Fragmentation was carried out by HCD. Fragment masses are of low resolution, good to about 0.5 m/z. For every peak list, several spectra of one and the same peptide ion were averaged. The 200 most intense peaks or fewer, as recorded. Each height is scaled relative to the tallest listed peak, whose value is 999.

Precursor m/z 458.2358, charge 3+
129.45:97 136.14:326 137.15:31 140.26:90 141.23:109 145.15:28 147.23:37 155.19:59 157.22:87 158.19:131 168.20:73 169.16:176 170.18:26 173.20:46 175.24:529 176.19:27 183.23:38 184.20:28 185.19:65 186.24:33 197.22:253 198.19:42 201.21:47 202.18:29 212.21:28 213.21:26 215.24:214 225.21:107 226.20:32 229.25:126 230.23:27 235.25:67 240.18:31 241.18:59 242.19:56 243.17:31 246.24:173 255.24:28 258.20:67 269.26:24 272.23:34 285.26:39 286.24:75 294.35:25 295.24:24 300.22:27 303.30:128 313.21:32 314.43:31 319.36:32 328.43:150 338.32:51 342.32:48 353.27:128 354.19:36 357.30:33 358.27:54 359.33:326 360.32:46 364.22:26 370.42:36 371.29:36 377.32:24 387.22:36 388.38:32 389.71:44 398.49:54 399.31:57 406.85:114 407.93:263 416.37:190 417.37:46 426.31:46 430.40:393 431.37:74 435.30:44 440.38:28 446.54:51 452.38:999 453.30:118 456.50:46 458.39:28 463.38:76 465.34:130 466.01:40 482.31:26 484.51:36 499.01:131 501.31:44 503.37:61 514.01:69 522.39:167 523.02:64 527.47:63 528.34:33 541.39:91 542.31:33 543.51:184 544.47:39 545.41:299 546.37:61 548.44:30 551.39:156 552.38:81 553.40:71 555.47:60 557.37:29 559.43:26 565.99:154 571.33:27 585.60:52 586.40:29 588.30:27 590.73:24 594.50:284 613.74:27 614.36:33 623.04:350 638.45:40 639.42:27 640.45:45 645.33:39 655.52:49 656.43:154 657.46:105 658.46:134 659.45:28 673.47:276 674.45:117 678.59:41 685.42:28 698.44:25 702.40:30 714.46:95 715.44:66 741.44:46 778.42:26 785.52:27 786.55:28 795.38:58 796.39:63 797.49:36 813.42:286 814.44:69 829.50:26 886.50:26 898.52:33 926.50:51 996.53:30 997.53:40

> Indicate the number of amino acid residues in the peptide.
Peptide length = 13 residues.

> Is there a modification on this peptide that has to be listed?
Nope.

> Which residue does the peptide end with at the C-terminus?
It is arginine (R).

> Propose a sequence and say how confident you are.
QGGSNDRDLALAR
ID confidence: secure

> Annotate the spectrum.
y(1)-H2O at 157.22 | a(2) or y(1)-NH3 at 158.19 | b(2)-NH3 at 169.16 | y(1) at 175.24 | a(3) at 215.24 | b(3)-H2O at 225.21 | y(2)-NH3 at 229.25 | y(2) at 246.24 | y(3) at 359.33 | y(3) iso1 at 360.32 | b(8)-H2O^2 at 406.85 | y(7)^2 at 407.93 | y(4) at 430.40 | y(4) iso1 at 431.37 | precursor-H2O^3 at 452.38 | y(8)^2 at 465.34 | b(10)-H2O^2 at 499.01 | y(9)^2 at 522.39 | y(5) at 543.51 | y(5) iso1 at 544.47 | y(10)^2 at 565.99 | y(11)^2 at 594.50 | y(12)^2 at 623.04 | y(6) at 658.46 | y(6) iso1 at 659.45 | b(8)-NH3 at 813.42 | b(8)-NH3 iso1 at 814.44

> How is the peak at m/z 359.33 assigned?
That peak, m/z 359.33, is y(3): the last 3 residues (LAR), charge 1+.

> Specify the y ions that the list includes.
y1, y2, y3, y4, y5, y6, y7, y8, y9, y10, y11 and y12.

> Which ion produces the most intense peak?
Assignment for m/z 452.38: precursor-H2O^3, i.e. the whole peptide after loss of water.